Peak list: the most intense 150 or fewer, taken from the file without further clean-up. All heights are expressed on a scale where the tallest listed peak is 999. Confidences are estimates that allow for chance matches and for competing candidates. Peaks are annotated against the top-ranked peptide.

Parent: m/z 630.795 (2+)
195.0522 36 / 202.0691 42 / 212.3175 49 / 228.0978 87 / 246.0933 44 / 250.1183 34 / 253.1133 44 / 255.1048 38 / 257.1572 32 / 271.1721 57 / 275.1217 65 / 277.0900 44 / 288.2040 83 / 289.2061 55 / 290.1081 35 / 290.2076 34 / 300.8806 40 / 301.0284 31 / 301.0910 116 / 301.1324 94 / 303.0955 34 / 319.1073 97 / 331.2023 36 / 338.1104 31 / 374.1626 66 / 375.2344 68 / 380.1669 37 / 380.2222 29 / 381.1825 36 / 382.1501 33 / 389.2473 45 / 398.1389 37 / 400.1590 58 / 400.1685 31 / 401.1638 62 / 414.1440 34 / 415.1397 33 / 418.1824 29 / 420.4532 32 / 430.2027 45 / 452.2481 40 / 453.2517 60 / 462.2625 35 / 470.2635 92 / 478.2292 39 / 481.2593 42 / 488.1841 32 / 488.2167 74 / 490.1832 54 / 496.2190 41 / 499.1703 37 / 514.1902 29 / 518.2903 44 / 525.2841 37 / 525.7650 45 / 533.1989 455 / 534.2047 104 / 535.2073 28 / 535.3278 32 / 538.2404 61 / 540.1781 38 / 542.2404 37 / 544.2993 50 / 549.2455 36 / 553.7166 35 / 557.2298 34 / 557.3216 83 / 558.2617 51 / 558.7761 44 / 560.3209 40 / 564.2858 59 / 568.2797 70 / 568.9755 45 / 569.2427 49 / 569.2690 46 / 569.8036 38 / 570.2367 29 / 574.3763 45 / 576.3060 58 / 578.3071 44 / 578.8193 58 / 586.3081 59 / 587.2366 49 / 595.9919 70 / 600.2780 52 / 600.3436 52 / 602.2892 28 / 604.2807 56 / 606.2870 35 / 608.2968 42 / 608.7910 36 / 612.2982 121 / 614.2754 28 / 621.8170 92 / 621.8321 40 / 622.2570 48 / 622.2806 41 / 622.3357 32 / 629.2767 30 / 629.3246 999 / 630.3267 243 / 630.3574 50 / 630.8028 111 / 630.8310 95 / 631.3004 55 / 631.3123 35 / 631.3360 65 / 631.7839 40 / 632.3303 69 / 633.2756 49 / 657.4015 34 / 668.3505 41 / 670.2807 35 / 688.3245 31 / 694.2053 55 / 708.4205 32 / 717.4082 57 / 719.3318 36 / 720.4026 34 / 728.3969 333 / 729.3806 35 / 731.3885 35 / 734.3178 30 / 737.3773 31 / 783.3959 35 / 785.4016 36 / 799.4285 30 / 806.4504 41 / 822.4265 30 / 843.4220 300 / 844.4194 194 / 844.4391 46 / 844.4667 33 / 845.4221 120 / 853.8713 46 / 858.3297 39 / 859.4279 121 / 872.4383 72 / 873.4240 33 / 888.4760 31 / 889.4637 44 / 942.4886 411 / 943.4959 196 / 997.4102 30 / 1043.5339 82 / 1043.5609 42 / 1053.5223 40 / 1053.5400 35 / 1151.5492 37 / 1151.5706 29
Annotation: y2-NH3 at 271.1721; y2 at 288.2040; b2-H2O at 301.0910; b2 at 319.1073; b3-H2O at 400.1590; b3 at 418.1824; b4 at 533.1989; b4 iso1 at 534.2047; b4 iso2 at 535.2073; y5-NH3 at 612.2982; prec-NH3(2+) at 622.2806; prec(2+) at 630.8028; prec(2+) iso1 at 631.3004; y6 at 728.3969; y7 at 843.4220; y7 iso1 at 844.4194; y7 iso2 at 845.4221; y8 at 942.4886; y8 iso1 at 943.4959; y9 at 1043.5339
Peptide: [+57.0215]-C[+57.0215]TVDVPEDLR (0.90)
Modifications: carbamidomethylation on the N-terminus and carbamidomethylation on C1
Source protein: RNA-binding protein FXR1 (FXR1, P51114)
Measured neutral mass: 1259.575 Da
Residues the ladder does not order: V5-D8, L9-R10

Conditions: Sample species: Homo sapiens. Sample conditions: strain: FreeStyle 293-F; material: cells; treatment: biotinylated GCGR agonist; dose: 1 µM; time: 10 min. The enzyme used for digestion was trypsin.